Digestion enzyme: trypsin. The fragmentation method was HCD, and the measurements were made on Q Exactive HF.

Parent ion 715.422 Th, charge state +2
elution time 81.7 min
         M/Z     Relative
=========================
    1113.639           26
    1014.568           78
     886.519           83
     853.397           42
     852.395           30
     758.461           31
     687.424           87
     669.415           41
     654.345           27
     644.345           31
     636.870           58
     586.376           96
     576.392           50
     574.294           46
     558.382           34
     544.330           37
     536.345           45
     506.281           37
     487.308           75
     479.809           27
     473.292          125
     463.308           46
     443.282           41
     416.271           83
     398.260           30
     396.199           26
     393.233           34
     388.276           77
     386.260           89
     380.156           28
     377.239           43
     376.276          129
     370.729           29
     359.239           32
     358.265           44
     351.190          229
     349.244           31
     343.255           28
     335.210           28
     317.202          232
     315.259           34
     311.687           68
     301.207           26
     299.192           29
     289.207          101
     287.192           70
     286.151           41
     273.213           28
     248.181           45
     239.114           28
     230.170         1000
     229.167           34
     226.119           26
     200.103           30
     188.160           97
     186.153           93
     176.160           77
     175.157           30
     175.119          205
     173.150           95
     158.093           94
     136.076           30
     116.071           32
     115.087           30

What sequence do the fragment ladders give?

The precursor m/z of 715.422 at charge 2+ translates to a neutral mass of 1428.829 Da.

y ladder (C-terminus first), start = water + proton (19.018):
y1 175.119: +156.101 = R
y? 1014.568: +839.449 = an unassigned stretch
y? 1113.639: +99.071 = V
The gap from the last y ion to the whole peptide (MH+) is 316.20, which corresponds to S with the terminal +229.16

Stepping through the b ions from the N-terminus, beginning from a proton (1.007):
b1 317.202: +316.195 = S with the terminal +229.16
b2 416.271: +99.069 = V
b3 473.292: +57.021 = G
b4 586.376: +113.084 = L/I
b5 687.424: +101.048 = T
b6 758.461: +71.037 = A
b7 886.519: +128.058 = Q

From b 886.519, y 175.119 and the neutral mass: 369.21 = an unassigned stretch

Reading, N- to C-terminus: [+229.1629]-SVGLTAQ<369.21>R (unresolved stretches are given as masses). Read L as L or I.

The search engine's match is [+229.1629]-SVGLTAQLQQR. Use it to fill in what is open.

LQQ weighs 369.201, for the gap of 369.21.
Whole peptide: calculated 1428.825 Da, measured 1428.829.

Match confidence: confident, 99%
Ions assigned:
- 158.093: y_1-NH3
- 175.119: y_1
- 230.170: intact tag
- 286.151: y_2-NH3
- 289.207: a_1
- 317.202: b_1
- 388.276: a_2
- 398.260: b_2-H2O
- 416.271: b_2
- 473.292: b_3
- 558.382: a_4
- 586.376: b_4
- 669.415: b_5-H2O
- 687.424: b_5
- 758.461: b_6
- 886.519: b_7
- 1014.568: y_9
- 1113.639: y_10